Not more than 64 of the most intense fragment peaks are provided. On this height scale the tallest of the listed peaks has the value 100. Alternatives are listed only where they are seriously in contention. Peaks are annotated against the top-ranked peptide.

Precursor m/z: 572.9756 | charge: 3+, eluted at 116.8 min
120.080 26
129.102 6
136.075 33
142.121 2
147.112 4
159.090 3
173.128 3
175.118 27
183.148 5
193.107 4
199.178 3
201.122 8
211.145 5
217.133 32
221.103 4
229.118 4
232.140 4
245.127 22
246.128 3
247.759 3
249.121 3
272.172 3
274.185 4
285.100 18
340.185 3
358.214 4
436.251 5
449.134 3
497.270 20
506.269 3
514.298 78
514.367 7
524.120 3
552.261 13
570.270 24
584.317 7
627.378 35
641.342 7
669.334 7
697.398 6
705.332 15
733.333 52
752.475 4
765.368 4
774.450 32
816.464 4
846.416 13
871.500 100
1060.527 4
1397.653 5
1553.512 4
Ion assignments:
  175.118 y1
  514.298 y4
  627.378 y5
  774.450 y6
  871.500 y7
  436.251 y7²⁺
  285.100 b2
  570.270 b5
  733.333 b6
  846.416 b7
  497.270 y4-NH3
  221.103 b2-CH4SO
  506.269 b5-CH4SO
  552.261 b5-H2O
  669.334 b6-CH4SO
  705.332 a6
  183.148 internal-IP-CO
  211.145 internal-IP
  217.133 internal-PF-CO
  245.127 internal-PF
  340.185 internal-PLE
  358.214 internal-IPF
  120.080 imm(F)
  136.075 imm(Y)
Top candidate: HM[+15.9949]ITAYIPFLPLER
Chance of being right: 99%
Matched intensity: 84%; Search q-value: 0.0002; Neutral mass: 1715.905 Da

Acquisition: organism=Mytilus edulis. Protein digestion was performed with trypsin. Spectrometer: Q Exactive.